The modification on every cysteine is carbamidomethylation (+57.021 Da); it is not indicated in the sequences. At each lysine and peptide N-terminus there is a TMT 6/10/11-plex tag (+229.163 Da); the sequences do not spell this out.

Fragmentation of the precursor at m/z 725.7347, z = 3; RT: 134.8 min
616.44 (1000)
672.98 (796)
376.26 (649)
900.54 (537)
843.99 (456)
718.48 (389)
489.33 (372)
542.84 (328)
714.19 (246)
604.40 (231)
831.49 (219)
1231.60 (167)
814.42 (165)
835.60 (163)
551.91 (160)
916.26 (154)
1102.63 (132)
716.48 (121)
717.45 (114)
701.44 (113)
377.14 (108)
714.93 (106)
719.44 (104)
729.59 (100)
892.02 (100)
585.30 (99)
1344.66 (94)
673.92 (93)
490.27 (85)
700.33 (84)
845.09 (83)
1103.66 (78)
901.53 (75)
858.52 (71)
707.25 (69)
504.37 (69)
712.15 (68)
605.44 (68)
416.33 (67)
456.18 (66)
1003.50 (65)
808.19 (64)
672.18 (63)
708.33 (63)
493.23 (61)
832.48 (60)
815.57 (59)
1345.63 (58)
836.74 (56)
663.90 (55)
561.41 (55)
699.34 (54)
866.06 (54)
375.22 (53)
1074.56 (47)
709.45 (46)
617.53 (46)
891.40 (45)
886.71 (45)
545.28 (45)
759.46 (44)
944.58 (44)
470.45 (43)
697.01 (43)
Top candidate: SVENQESVEIINDLK 99%
Modifications: only the fixed ones | Error: -0.6 ppm | Backbone bonds with an ion: 9 of 14 | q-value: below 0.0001 | From protein: Protein ELYS (AHCTF1, Q8WYP5) | Position in protein: 1878-1892 | Order not shown by the fragments: S1-E3, N4-S7
Assigned peaks: y1 at 376.26 | y2 at 489.33 | y3 at 604.40 | y4 at 718.48 | y5 at 831.49 | y6 at 944.58 | b3 at 545.28 | b7 at 1003.50 | b8 at 1102.63 | b8^2 at 551.91 | b9 at 1231.60 | b9^2 at 616.44 | b10 at 1344.66 | b10^2 at 672.98 | b11^2 at 729.59 | b13^2 at 843.99 | b14^2 at 900.54 | y4-H2O at 700.33 | y4-NH3 at 701.44 | y5-NH3 at 814.42 | b7-H2O^2 at 493.23 | b8-H2O^2 at 542.84 | b10-H2O^2 at 663.90 | y1 13C at 377.14 | y2 13C at 490.27 | y3 13C at 605.44 | y4 13C at 719.44 | y5-NH3 13C at 815.57 | y5 13C at 832.48 | b8 13C at 1103.66 | b10 13C at 1345.63

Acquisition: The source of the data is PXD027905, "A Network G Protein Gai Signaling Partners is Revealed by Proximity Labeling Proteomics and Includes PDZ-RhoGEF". Sample source (organism): Homo sapiens. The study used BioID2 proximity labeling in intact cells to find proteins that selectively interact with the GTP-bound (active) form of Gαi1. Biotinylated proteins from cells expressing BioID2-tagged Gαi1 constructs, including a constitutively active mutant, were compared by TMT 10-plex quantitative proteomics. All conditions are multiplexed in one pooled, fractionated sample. The proteins had been digested by trypsin. Spectra from Orbitrap Fusion, fragmentation method CID. Expect fragment mass errors of up to 0.5 m/z.